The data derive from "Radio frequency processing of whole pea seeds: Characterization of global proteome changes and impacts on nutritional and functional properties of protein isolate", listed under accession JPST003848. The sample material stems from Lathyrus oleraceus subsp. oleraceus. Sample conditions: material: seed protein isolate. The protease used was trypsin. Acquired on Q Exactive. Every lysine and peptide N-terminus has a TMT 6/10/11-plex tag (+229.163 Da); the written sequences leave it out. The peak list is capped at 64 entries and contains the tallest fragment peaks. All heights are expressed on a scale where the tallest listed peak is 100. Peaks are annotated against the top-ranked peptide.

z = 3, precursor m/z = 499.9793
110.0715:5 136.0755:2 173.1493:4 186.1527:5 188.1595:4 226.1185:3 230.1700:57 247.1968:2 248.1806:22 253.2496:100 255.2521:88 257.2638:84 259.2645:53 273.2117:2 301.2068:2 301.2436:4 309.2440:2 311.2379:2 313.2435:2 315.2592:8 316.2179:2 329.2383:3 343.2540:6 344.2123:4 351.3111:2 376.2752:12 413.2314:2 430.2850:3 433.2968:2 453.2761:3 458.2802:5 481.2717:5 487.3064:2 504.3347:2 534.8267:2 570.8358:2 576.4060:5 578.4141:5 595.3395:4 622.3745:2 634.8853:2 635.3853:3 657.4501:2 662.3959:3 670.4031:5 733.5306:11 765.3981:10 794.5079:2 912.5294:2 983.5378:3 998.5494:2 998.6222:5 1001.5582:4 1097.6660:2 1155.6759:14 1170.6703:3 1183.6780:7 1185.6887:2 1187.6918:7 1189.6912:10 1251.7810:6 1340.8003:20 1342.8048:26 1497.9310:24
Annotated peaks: 376.2752 = y1, 733.5306 = y2, 534.8267 = y5 2+, 1155.6759 = y6, 343.2540 = b1, 430.2850 = b2, 487.3064 = b3, 765.3981 = b5, 315.2592 = a1, 1497.9310 = p, 136.0755 = imm(Y), 230.1700 = cleaved tag
Match: ISGYDKK
Estimated confidence: 90%
Alternatives: n/a
Formula: C60[13C]12H119N12[15N]3O18
Theoretical neutral mass: 1496.9171 Da
Explained intensity: 22%
Backbone bonds with an ion: 5 of 6
Protein: Protein DJ-1 D (KIW84_054138, A0A9D4WV12)
Location: 192-198
Residues the ladder does not order: Y4-D5